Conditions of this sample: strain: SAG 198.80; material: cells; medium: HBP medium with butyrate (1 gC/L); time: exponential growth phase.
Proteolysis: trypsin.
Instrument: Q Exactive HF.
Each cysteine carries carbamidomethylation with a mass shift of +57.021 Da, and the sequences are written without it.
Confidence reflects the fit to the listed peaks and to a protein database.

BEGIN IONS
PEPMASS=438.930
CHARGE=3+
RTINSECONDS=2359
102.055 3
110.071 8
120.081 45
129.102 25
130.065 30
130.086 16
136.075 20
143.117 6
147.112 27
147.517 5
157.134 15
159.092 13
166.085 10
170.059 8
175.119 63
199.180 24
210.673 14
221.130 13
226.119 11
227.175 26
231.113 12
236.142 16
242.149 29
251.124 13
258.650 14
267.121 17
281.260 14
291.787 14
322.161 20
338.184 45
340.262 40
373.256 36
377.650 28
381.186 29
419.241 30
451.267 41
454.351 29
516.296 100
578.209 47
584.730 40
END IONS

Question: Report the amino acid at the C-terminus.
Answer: That is arginine (R).

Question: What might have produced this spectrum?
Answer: ILILPADQIYR (confidence 95%)

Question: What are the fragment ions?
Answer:
175.12: y1
338.18: y2
451.27: y3
227.18: b2
340.26: b3
199.18: a2
136.08: imm(Y)

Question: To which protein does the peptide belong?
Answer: glucose-1-phosphate adenylyltransferase (PPAR00522_LOCUS6179, A0A6U0V060, Polytomella parva), residues 210 to 220.

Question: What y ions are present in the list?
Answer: y1, y2 and y3.

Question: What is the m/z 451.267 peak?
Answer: What appears at m/z 451.267 is y3, namely the last 3 residues (IYR), charge 1+.

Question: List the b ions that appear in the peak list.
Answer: b2 and b3.